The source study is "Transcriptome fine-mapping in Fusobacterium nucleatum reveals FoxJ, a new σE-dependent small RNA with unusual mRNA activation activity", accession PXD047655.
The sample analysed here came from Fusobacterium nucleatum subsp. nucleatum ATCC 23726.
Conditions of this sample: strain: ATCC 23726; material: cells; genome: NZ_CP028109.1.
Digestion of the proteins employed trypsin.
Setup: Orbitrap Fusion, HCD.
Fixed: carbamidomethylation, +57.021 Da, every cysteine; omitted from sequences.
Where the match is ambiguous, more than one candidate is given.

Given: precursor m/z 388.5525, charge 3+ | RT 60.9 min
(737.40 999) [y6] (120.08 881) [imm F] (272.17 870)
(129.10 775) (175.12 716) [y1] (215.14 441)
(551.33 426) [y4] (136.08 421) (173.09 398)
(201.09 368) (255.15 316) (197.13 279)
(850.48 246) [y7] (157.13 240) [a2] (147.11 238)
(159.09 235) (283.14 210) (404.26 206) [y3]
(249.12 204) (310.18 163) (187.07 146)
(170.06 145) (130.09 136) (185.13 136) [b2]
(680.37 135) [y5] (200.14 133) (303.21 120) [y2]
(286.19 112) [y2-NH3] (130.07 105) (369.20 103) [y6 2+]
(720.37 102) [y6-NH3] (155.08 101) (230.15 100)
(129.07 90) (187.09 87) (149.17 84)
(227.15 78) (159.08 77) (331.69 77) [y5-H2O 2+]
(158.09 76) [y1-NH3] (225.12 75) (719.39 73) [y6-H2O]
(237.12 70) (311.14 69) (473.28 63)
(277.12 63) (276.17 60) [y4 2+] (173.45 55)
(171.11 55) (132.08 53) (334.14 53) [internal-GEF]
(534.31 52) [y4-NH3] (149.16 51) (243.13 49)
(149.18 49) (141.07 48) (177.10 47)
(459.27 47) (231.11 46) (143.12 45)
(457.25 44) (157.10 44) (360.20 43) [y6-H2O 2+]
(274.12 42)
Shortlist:
1. IAEIGEFTKR: firm
Elemental formula: C52H86N14O16 | Precursor mass error: +0.9 ppm | Share of listed intensity explained: 40% | Backbone bonds with an ion: 8 of 9 | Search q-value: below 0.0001 | Organism: Fusobacterium nucleatum | Measured neutral mass: 1162.636 Da